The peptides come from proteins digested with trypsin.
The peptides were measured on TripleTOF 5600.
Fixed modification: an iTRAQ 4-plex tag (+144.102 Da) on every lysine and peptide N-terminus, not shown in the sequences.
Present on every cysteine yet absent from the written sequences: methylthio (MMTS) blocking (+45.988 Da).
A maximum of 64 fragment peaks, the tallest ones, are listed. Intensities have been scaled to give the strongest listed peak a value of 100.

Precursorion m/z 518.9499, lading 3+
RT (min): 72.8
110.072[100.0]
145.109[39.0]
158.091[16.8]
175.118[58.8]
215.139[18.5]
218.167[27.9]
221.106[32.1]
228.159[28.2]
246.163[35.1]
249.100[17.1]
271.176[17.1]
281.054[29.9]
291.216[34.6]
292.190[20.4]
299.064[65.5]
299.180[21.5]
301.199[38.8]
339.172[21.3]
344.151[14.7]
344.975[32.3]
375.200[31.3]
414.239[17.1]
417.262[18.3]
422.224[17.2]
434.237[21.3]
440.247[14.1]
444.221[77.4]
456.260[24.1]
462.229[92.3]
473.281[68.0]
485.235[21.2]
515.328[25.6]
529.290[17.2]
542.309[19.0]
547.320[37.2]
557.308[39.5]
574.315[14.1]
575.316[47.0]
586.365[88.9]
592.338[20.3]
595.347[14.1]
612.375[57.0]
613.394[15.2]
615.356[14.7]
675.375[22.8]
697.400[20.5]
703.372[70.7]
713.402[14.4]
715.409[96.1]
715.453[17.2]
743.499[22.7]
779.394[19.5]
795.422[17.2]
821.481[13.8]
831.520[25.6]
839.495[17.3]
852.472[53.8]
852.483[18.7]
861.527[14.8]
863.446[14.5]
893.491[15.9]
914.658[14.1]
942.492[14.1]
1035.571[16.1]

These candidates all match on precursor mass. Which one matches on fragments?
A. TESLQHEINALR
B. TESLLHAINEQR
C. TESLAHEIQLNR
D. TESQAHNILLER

Answer: A (TESLQHEINALR). How many b and y ions does each candidate match? 11 for A, 5 for B, 5 for C and 4 for D.

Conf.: high, 99%
Peak annotations:
- 110.072: H immonium
- 145.109: whole tag
- 158.091: y1-NH3
- 175.118: y1
- 271.176: y2-NH3
- 375.200: b2
- 434.237: a3
- 444.221: b3-H2O
- 456.260: y4-NH3
- 462.229: b3
- 473.281: y4
- 485.235: b7^2
- 547.320: y9^2
- 557.308: b4-H2O
- 575.316: b4
- 586.365: y5
- 675.375: a5
- 697.400: y6-H2O
- 703.372: b5
- 715.409: y6
- 852.472: y7